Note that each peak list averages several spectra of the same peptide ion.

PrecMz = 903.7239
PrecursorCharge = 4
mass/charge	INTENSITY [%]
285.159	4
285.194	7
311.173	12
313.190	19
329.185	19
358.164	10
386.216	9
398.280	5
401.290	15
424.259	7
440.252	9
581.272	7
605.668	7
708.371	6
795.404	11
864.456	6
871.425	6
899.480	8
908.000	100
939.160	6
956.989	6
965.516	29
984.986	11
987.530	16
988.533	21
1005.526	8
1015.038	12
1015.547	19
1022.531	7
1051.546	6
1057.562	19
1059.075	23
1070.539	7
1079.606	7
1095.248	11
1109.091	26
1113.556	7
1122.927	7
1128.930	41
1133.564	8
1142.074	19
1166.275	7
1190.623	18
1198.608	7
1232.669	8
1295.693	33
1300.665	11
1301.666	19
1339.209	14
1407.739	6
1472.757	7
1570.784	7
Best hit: VQTLGAVEHSPLYTSVDPLQSMSREEKLDILR (0.90)
Monoisotopic mass: 3610.8665 Da
Backbone bonds with an ion: 11 of 31
Protein: Metalloprotease TldD (tldD, P0AGG8)
Position in protein: 108-139
Organism: Escherichia coli
Residues whose order the peaks leave open: V1-Q2, G5-E8, P11-L12, T14-V16, P18-D29, I30-R32
Peaks accounted for:
b3-H2O 311.173
b3 329.185
y3 401.290
b4-H2O 424.259
y15+++ 605.668
y15++ 908.000
y16++ 965.516
b10 1022.531
y28+++ 1057.562
y29+++ 1095.248
y19++ 1109.091
y30+++ 1128.930
y20++ 1190.623
b12 1232.669
y22++ 1295.693
y23++ 1339.209
y24++ 1407.739

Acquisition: Sample organism: Escherichia coli. Ion dissociation was performed by HCD.